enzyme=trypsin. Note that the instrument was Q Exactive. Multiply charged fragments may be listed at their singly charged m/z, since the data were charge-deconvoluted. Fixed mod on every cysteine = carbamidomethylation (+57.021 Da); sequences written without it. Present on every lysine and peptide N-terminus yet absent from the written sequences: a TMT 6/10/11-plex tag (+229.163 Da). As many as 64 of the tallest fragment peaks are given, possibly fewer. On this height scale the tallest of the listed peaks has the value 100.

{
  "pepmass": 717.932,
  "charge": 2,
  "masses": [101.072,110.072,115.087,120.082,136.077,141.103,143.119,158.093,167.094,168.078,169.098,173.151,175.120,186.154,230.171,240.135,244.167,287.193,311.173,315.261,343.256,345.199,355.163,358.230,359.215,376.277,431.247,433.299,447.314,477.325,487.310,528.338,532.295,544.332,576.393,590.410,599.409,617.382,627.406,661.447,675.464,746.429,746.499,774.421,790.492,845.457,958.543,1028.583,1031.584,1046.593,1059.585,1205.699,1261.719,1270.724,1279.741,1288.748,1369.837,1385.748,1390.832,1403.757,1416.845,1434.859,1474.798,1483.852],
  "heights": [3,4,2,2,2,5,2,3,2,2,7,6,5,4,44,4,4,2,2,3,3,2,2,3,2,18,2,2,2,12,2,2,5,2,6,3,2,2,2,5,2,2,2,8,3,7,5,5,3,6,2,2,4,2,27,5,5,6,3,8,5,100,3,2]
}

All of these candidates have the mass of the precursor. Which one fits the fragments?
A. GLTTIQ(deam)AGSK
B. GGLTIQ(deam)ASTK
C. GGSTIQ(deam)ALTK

C
Matched b and y ions stand at 3 for A, 5 for B and 12 for C.

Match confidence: firm, 99%
Matched peaks: precursor = 1434.859 | whole tag = 230.171 | y1 = 376.277 | y2 = 477.325 | b6 = 774.421 | b7 = 845.457 | y4 = 661.447 | b4 = 532.295 | b8 = 958.543 | y5 = 790.492 | y3 = 590.410 | b1 = 287.193 | b9 = 1059.585 | a6 = 746.429 | b3 = 431.247